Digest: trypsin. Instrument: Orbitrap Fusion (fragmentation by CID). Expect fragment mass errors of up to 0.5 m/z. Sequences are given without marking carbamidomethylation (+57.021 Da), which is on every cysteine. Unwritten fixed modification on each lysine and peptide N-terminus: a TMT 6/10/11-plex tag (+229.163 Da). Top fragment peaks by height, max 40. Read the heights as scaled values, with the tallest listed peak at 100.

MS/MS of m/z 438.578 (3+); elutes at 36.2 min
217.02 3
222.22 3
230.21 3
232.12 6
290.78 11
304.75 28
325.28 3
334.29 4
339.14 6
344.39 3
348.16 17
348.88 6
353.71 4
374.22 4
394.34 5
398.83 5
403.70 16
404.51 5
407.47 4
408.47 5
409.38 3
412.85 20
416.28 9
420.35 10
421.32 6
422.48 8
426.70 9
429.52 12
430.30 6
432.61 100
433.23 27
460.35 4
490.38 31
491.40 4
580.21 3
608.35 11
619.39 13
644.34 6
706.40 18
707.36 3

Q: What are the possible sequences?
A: GSPHSEGGK (very strong)

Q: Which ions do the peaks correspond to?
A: 304.75: b4(2+) | 348.16: b5(2+) | 353.71: y5(2+) | 374.22: b2 | 403.70: b6-H2O(2+) | 412.85: b6(2+) | 416.28: y2-NH3 | 422.48: y6(2+) | 432.61: p-H2O(3+) | 433.23: y2 | 490.38: y3 | 491.40: y3 isotope | 608.35: b4 | 619.39: y4 | 706.40: y5 | 707.36: y5 isotope

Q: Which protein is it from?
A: Nuclear receptor corepressor 2 (NCOR2, Q9Y618), residues 2193 to 2201.

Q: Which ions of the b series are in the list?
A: b2, b4, b5 and b6.

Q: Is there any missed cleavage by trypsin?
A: The peptide contains none.

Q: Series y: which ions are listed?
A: y2, y3, y4, y5 and y6.